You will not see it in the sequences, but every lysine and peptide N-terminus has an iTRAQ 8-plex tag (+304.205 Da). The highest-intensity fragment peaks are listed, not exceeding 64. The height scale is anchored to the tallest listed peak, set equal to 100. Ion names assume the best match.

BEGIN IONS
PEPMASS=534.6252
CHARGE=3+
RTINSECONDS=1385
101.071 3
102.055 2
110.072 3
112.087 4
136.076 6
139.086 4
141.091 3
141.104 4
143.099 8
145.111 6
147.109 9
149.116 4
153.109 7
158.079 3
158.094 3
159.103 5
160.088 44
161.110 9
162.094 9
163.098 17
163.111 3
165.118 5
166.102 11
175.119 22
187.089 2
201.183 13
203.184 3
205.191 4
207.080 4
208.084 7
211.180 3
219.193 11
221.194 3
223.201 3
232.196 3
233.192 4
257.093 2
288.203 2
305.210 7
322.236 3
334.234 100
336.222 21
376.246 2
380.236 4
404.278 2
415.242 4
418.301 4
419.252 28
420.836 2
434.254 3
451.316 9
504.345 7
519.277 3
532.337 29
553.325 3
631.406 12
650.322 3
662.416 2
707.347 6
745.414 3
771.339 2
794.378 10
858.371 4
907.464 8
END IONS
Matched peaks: 532.337 is b2, 419.252 is b1, 175.119 is y1, 631.406 is b3, 794.378 is y8-64, 305.210 is cleaved tag, 504.345 is a2, 707.347 is y7-64, 112.087 is imm R-17, 858.371 is y8, 158.094 is y1-17, 650.322 is y6-64, 771.339 is y7
Likeliest peptide: NIVLSGGSTM[Oxidation]FR - near certain, 99%
PTMs: oxidation on M10 | Monoisotopic mass: 1600.8550 Da | Error: -0.8 ppm | Intensity explained: 25% | Bonds covered: 6 of 11 | Neutral mass: 1600.854 Da | Order not shown by the fragments: G6-F11

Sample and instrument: The material is from Acanthochromis polyacanthus. The sample: material: whole brain; time: juvenile, 5 weeks old; extract: protein, tryptic peptides, SCX fractionated; mixed channels: control and elevated CO2 (short-term, long-term, inter-generational) for sensitive and tolerant parental phenotypes. Proteins were cut into peptides with trypsin. The mass spectrometer was Q Exactive HF.